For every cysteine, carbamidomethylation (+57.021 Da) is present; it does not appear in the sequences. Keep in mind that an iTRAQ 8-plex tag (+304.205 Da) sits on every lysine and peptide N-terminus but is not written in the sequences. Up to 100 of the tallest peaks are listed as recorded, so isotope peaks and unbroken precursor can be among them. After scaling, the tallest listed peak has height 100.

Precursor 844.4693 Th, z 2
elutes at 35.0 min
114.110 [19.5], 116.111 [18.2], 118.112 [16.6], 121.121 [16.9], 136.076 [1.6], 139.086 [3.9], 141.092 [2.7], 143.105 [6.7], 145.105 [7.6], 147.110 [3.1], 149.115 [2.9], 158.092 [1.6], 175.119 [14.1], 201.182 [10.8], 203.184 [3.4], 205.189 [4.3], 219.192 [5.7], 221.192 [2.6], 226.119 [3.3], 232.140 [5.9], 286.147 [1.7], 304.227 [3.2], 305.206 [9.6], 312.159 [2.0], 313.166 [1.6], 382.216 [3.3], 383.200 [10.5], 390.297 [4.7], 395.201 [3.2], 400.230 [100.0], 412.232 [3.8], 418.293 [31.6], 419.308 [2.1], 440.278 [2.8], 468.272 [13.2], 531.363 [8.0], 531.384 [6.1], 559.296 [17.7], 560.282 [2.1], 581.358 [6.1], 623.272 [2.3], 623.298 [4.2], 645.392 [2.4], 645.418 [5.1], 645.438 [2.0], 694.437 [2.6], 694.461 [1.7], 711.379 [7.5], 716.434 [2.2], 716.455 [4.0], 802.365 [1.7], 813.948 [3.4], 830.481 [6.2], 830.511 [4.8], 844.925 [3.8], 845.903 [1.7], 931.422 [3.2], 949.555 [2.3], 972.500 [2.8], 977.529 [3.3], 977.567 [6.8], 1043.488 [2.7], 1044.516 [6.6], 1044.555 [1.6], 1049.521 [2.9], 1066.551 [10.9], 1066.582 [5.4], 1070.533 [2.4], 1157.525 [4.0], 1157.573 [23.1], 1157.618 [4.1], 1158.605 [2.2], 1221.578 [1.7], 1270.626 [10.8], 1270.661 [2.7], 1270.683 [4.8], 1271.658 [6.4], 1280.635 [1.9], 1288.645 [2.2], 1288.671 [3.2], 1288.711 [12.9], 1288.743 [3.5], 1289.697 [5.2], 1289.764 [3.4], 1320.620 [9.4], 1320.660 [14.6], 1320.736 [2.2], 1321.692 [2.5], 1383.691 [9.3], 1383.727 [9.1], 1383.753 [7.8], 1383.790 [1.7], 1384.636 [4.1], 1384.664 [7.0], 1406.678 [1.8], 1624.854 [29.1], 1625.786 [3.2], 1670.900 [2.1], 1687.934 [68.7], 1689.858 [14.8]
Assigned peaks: 114.110 (reporter), 116.111 (reporter), 118.112 (reporter), 121.121 (reporter), 158.092 (y1-NH3), 175.119 (y1), 286.147 (y2-NH3), 383.200 (y3-NH3), 390.297 (a1), 400.230 (y3), 418.293 (b1), 531.384 (b2), 645.418 (b3), 711.379 (y6), 716.455 (b4), 830.511 (b5), 972.500 (y8), 977.567 (b6), 1157.573 (y10), 1270.661 (y11), 1288.711 (b9), 1687.934 (precursor)
Leading candidate: LINANFPVDPQR, probability 0.99
Formula: C69[13C]7H122N21[15N]O21
Monoisotopic mass: 1686.9360 Da
Error: -7.1 ppm
Matched intensity: 49%
Cleavages seen: 8 of 11
Source protein: S-formylglutathione hydrolase (ESD, A0ABI7ZFB1)
Residues: 131-142
Neutral mass: 1686.924 Da
Residues whose order the peaks leave open: P7-D9, P10-Q11

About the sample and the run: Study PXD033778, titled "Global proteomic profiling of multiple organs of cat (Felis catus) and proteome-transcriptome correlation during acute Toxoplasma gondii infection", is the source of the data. Taxon: Felis catus. Recorded for this sample: time: 7 days post-infection. Cleavage enzyme: trypsin. What were the spectra measured on? TripleTOF 5600.